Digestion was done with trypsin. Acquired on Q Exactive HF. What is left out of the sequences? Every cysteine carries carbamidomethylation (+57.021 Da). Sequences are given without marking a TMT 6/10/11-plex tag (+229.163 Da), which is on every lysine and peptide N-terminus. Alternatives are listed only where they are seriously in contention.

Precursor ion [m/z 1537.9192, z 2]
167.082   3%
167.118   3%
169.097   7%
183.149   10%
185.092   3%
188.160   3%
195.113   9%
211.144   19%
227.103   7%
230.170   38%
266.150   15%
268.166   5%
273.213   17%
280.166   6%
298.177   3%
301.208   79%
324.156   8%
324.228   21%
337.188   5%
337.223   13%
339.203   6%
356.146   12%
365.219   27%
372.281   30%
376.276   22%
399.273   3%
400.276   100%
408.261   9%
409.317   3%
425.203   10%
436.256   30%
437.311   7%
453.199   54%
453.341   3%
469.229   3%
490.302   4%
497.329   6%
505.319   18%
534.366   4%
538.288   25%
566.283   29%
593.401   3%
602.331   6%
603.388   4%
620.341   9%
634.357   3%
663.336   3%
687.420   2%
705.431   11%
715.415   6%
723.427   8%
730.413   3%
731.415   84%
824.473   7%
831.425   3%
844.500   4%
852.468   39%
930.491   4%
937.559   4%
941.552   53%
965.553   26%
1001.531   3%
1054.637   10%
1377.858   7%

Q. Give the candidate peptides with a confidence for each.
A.
* AVPPEEIPPAVAPSIPLLLPLPEEK, very strong

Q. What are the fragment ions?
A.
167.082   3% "internal-PS-H2O"
167.118   3% "internal-PP-CO"
169.097   7% "internal-PA"
183.149   10% "internal-IP-CO"
185.092   3% "internal-PS"
188.160   3% "unknown"
195.113   9% "internal-PP"
211.144   19% "internal-IP"
227.103   7% "internal-PE"
230.170   38% "whole tag"
266.150   15% "internal-PPA"
268.166   5% "internal-PAV"
273.213   17% "a(1)+"
280.166   6% "internal-PSI-H2O"
298.177   3% "internal-PSI"
301.208   79% "b(1)+"
324.156   8% "internal-PPE"
324.228   21% "internal-IPL"
337.188   5% "unknown"
337.223   13% "unknown"
339.203   6% "internal-PAVA"
356.146   12% "internal-PEE"
365.219   27% "internal-PPAV"
372.281   30% "a(2)+"
376.276   22% "y(1)+"
399.273   3% "unknown"
400.276   100% "b(2)+"
408.261   9% "unknown"
409.317   3% "unknown"
425.203   10% "unknown"
436.256   30% "internal-PPAVA"
437.311   7% "internal-IPLL"
453.199   54% "internal-PPEE"
453.341   3% "unknown"
469.229   3% "internal-PEEI"
490.302   4% "unknown"
497.329   6% "b(3)+"
505.319   18% "y(2)+"
534.366   4% "internal-PLLLP"
538.288   25% "unknown"
566.283   29% "internal-PPEEI"
593.401   3% "unknown"
602.331   6% "unknown"
603.388   4% "unknown"
620.341   9% "unknown"
634.357   3% "y(3)+"
663.336   3% "internal-PPEEIP"
687.420   2% "unknown"
705.431   11% "unknown"
715.415   6% "unknown"
723.427   8% "b(5)+"
730.413   3% "unknown"
731.415   84% "y(4)+"
824.473   7% "a(6)+"
831.425   3% "unknown"
844.500   4% "y(5)+"
852.468   39% "b(6)+"
930.491   4% "unknown"
937.559   4% "a(7)+"
941.552   53% "y(6)+"
965.553   26% "b(7)+"
1001.531   3% "unknown"
1054.637   10% "y(7)+"
1377.858   7% "y(10)+"

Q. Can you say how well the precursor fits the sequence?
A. theoretical_mz=1537.9115; error=+5.0 ppm.

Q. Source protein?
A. Titin (Ttn, A2ASS6), residues 9839 to 9863.

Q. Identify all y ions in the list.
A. y1, y2, y3, y4, y5, y6, y7 and y10.

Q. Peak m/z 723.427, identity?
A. Peak at m/z 723.427, assigned b(5)+: the first 5 residues (AVPPE), charge 1+.